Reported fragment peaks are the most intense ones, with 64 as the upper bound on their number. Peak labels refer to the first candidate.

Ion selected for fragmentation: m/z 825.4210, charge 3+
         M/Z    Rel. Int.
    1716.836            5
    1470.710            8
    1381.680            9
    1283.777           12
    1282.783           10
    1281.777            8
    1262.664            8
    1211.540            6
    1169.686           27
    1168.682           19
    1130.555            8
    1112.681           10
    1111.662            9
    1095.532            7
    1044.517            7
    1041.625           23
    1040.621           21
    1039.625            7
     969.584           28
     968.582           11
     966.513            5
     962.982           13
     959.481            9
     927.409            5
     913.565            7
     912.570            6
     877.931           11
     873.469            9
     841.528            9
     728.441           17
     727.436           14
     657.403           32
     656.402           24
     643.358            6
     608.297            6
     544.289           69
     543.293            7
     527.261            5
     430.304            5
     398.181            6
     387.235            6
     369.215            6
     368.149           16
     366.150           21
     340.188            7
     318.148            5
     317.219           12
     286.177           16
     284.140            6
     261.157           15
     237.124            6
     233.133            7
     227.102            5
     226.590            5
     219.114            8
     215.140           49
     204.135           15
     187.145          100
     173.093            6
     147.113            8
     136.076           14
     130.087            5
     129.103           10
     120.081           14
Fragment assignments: {"147.11": "y1 +K", "261.16": "y2 +N", "544.29": "y4 +PW", "643.36": "y5 +V", "959.48": "y8 +GC(+57.02)V", "1470.71": "y12", "877.93": "y15(2+) +NAV", "962.98": "y17(2+) +GI", "1044.52": "y18(2+) +Y", "1130.56": "y20(2+) +AT", "215.14": "b2 +TL", "286.18": "b3 +A", "129.10": "y1-H2O", "130.09": "y1-NH3", "527.26": "y4-NH3", "369.22": "b4-H2O", "187.15": "a2", "173.09": "int AT", "284.14": "int PW", "398.18": "int PWN", "136.08": "immonium Y"}
Candidate: TLATYGINAVC(+57.02)THLGC(+57.02)VVPWNK (confident, 99%)
Modified residues: carbamidomethylation on C11 and carbamidomethylation on C16; Calculated monoisotopic mass: 2473.2246 Da; Matched intensity: 43%; Bonds covered: 11 of 21; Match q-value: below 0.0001; Neutral mass: 2473.241 Da; Residues the ladder does not order: T1-L2, G6-I7, N8-V10, C11-L14, G15-V17, P19-W20

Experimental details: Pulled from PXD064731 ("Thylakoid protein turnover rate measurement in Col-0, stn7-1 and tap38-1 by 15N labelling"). Material from Arabidopsis thaliana was analysed. Recorded for this sample: strain: Col-0; genotype: wild type; treatment: 15N metabolic labelling. Digestion: trypsin. Peptides were fragmented with HCD and the spectra were recorded on Orbitrap Exploris 240.